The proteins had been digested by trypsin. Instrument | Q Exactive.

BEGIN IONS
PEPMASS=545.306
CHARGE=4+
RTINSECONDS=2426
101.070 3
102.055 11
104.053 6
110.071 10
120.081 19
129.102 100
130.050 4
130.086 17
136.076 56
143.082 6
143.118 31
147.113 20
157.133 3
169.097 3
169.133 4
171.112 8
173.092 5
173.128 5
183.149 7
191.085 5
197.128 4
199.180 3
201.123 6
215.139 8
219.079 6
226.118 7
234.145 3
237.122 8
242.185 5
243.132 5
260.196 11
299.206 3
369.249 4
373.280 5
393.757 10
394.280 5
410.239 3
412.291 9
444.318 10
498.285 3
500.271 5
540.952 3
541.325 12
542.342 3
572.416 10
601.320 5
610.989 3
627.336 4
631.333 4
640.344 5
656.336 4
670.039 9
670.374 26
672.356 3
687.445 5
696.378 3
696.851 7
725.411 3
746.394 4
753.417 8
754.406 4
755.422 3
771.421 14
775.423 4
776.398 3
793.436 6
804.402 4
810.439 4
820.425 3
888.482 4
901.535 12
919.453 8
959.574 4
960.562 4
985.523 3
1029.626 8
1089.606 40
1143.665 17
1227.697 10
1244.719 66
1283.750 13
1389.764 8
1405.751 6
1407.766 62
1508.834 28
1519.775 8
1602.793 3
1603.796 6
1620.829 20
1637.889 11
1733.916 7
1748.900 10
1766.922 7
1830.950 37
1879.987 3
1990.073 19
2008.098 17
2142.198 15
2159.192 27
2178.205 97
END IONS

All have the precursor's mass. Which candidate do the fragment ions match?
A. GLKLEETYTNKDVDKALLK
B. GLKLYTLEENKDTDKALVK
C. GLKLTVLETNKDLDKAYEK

The answer is A, GLKLEETYTNKDVDKALLK. Per candidate, the matched b and y ions number 28 for A, 12 for B and 9 for C.

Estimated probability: 99%
Assignments: 102.055 (imm E); 129.102 (y1-H2O); 130.086 (y1-NH3); 136.076 (imm Y); 143.118 (a2); 147.113 (y1); 171.112 (b2); 215.139 (int(LE-CO)); 242.185 (y2-H2O); 243.132 (int(LE)); 260.196 (y2); 299.206 (b3); 373.280 (y3); 393.757 (y7++); 394.280 (b4-H2O); 412.291 (b4); 444.318 (y4); 500.271 (int(KLEE)); 541.325 (b5); 572.416 (y5); 627.336 (y16+++); 640.344 (b17+++); 670.039 (y17+++); 670.374 (b6); 687.445 (y6); 696.851 (b12++); 746.394 (b13++); 753.417 (b7-H2O); 754.406 (b7-NH3); 771.421 (b7); 810.439 (y14-H2O++); 901.535 (y8); 1029.626 (y9); 1089.606 (p++); 1143.665 (y10); 1227.697 (y11-NH3); 1244.719 (y11); 1389.764 (y12-H2O); 1407.766 (y12); 1508.834 (y13); 1620.829 (y14-NH3); 1637.889 (y14); 1748.900 (y15-H2O); 1766.922 (y15); 1879.987 (y16); 1990.073 (y17-H2O); 2008.098 (y17); 2178.205 (p)